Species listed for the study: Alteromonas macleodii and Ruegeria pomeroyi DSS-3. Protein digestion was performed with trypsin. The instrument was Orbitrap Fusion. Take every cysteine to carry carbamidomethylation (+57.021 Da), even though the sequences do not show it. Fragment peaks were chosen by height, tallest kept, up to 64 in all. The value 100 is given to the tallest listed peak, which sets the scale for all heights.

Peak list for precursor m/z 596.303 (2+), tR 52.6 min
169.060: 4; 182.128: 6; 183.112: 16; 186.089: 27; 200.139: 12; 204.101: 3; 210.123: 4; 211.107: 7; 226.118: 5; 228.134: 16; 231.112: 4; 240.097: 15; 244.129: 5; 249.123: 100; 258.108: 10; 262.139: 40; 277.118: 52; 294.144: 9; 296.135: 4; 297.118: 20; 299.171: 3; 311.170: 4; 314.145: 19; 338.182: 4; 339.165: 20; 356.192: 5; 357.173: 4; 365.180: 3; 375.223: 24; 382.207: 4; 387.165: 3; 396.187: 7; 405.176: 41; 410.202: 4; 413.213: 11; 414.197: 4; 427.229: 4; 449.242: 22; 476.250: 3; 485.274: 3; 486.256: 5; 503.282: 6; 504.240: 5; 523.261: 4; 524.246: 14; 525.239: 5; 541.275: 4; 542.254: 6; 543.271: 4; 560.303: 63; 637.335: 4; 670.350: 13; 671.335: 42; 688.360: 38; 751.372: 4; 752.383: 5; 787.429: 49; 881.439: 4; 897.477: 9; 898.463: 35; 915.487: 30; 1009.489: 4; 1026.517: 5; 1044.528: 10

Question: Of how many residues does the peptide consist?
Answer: Peptide length = 10 residues.

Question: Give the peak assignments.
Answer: 186.089 int QG, 200.139 int QV-CO, 228.134 int QV, 240.097 int EQ-H2O, 244.129 y2-H2O, 249.123 a2, 258.108 int EQ, 262.139 y2, 277.118 b2, 299.171 int GQI, 314.145 int QGQ, 339.165 int EQV-H2O, 356.192 int QVQ, 357.173 int EQV, 375.223 y3, 387.165 b3-H2O, 405.176 b3, 413.213 int QVQG, 414.197 int GQID, 427.229 int QGQI, 449.242 y8-H2O(2+), 476.250 a4, 485.274 y4-H2O, 486.256 y4-NH3, 503.282 y4, 504.240 b4, 543.271 y5-NH3, 560.303 y5, 670.350 y6-H2O, 671.335 y6-NH3, 688.360 y6, 787.429 y7, 897.477 y8-H2O, 898.463 y8-NH3, 915.487 y8, 1026.517 y9-H2O, 1044.528 y9

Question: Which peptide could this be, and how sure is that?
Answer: FEQVQGQIDK
Assignment confidence: 0.99

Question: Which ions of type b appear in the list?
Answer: b2, b3 and b4.